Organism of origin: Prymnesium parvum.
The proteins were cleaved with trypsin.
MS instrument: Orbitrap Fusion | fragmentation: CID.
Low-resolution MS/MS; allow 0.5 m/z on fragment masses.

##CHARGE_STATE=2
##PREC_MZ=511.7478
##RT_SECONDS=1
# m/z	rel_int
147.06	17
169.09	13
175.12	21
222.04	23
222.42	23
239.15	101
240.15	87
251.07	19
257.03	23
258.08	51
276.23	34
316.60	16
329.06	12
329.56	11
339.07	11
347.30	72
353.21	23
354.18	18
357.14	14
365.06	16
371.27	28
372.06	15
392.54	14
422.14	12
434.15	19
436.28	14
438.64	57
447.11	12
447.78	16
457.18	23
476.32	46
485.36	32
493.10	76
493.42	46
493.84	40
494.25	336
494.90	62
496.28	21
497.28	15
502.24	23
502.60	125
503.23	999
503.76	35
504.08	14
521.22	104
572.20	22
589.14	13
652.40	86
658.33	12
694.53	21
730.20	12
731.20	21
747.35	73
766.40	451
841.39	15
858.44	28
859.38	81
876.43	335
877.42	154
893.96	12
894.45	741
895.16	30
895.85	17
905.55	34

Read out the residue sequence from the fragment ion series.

Charge 2+ and m/z 511.7478 put the neutral mass of the precursor at 1021.481 Da.

Take water plus a proton (19.018) as the start and read the y series from the C-terminus:
y2 276.23: +257.21 = a gap that fits A + W, or C(+57.02) + P, or E + K/Q, or R + T (order open)
y3 347.30: +71.07 = A
y5 521.22: +173.92 = tentatively S + S
y6 652.40: +131.18 = M
y7 766.40: +114.00 = N
y8 894.45: +128.05 = K/Q
Subtract the last y ion from the whole peptide (MH+): 128.04 = K/Q

b series, read from the N-terminus, beginning at a proton (1.007):
b? 371.27: +370.26 = an unassigned stretch
b? 502.24: +130.97 = M
b? 747.35: +245.11 = a gap that fits M + N (order open)
b? 876.43: +129.08 = E
From the final b ion to the whole peptide (MH+ minus water): 128.05 = K/Q

Combined: (K/Q)(K/Q)NM{173.92}AE(K/Q). These steps give only the mass of each gap.

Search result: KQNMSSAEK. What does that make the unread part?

- SS: calculated 174.064, observed 173.92
Its calculated mass is 1021.486 Da, and the precursor gives 1021.481.

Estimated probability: 0.99
Assigned peaks:
503.23 precursor-H2O²⁺
894.45 y8
766.40 y7
876.43 b8
521.22 y5
239.15 b2-H2O
652.40 y6
859.38 b8-NH3
747.35 b7
347.30 y3
276.23 y2
485.36 b4-NH3
371.27 b3
858.44 b8-H2O
353.21 b3-H2O
502.24 b4